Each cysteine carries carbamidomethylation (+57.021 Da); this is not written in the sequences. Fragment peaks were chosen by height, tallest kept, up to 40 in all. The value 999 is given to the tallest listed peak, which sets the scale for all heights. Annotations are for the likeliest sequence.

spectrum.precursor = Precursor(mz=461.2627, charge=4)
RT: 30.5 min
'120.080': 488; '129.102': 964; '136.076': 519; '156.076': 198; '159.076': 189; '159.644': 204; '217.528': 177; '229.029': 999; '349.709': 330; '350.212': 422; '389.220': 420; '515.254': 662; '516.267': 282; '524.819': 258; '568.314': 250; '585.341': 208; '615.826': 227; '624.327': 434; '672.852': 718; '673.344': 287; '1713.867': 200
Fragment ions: 129.102 b2++, 672.852 y11++, 515.254 y4+, 136.076 Y immonium, 624.327 y10++, 524.819 b9-NH3++, 615.826 y10-NH3++
Matches: {"KKLQPTVRNYVENRP": "90%"}
Modified residues: none; Chemical formula: C81H136N26O23; Precursor error: -3.0 ppm; Matched intensity: 45%

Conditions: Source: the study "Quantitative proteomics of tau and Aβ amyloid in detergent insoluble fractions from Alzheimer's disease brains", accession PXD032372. Material from Homo sapiens was analysed. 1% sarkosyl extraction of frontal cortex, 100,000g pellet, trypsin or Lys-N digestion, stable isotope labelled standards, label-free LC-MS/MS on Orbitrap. The proteins underwent Lys-N digestion. Measured on Orbitrap Eclipse (HCD).